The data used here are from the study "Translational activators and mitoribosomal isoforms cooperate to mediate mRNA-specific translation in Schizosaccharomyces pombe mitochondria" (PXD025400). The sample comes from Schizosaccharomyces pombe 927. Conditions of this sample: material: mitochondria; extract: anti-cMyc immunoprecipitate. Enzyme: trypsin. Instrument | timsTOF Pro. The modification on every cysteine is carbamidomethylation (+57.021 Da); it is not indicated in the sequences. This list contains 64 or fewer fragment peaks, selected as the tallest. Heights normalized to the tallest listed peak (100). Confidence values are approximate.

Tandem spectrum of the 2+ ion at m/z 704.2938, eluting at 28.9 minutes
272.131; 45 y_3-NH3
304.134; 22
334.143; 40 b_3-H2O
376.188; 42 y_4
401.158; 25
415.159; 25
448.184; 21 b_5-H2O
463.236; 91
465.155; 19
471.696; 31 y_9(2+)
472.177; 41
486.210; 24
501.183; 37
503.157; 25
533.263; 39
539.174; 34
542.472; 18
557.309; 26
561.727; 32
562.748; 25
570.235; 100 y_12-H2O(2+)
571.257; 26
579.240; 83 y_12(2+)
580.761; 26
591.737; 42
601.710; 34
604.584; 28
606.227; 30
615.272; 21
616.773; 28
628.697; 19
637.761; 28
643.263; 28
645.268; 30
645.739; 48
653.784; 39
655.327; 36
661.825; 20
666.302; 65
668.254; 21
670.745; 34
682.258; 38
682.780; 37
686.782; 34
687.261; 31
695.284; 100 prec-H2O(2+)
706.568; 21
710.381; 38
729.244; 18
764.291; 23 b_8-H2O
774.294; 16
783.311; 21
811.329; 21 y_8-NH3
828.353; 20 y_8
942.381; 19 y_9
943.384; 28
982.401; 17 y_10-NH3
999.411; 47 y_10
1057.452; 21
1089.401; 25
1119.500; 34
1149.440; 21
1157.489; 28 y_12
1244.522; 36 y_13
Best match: YSTGGNDSYSSGGR
P(correct): 0.90
Chemical formula: C56H82N18O25
Error: +2.3 ppm
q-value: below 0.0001
Taxon: Schizosaccharomyces pombe
Residues whose order the peaks leave open: T3-G4, D7-S10, S11-R14